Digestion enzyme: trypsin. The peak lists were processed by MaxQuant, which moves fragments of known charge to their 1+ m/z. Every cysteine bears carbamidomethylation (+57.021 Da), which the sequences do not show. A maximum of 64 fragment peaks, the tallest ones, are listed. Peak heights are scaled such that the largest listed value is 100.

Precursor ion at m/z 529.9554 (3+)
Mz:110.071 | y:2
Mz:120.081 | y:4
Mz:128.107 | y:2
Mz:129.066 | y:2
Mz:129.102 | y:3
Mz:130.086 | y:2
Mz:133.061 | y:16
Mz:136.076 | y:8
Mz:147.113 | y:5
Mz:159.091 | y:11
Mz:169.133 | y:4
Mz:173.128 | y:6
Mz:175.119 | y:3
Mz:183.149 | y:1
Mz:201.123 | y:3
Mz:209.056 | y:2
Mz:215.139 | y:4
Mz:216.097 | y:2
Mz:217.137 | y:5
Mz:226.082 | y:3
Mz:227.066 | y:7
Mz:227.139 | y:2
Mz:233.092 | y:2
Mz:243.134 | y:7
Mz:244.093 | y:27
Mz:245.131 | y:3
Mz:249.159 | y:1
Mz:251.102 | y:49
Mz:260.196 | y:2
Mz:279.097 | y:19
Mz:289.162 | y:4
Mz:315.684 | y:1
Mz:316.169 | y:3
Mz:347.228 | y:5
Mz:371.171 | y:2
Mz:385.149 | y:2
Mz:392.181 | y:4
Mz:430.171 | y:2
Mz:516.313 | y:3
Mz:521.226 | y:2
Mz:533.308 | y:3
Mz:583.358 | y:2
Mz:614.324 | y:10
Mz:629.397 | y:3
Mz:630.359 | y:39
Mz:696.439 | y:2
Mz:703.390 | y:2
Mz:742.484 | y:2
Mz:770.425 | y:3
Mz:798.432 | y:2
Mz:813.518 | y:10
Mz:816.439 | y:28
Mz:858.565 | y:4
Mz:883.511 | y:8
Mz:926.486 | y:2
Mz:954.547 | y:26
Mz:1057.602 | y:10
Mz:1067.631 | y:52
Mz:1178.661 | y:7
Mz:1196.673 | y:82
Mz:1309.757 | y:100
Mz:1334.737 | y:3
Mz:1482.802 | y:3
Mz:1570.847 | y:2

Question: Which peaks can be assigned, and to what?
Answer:
136.076  imm. Y
175.119  y(1)
215.139  int(LE-CO)
226.082  int(EGG-H2O)
243.134  int(LE)
244.093  int(EGG)
251.102  a(2)
279.097  b(2)
289.162  y(3)
392.181  b(3)
521.226  b(4)
614.324  y(6)
770.425  y(7)
883.511  y(8)
954.547  y(9)
1067.631  y(10)
1178.661  y(11)-H2O
1196.673  y(11)
1309.757  y(12)

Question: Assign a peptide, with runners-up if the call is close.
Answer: DYLELALRPVEGGR [99%]

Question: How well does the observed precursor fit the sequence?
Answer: m/z (calc) = 529.9545; error = +1.7 ppm.

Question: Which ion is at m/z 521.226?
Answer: Ion: b(4). m/z: 521.226. Corresponds to the first 4 residues (DYLE), charge 1+.

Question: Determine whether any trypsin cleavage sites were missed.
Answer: No site was missed.

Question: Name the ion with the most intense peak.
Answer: The signal at m/z 1309.757 is annotated y(12): the last 12 residues (LELALRPVEGGR), charge 1+.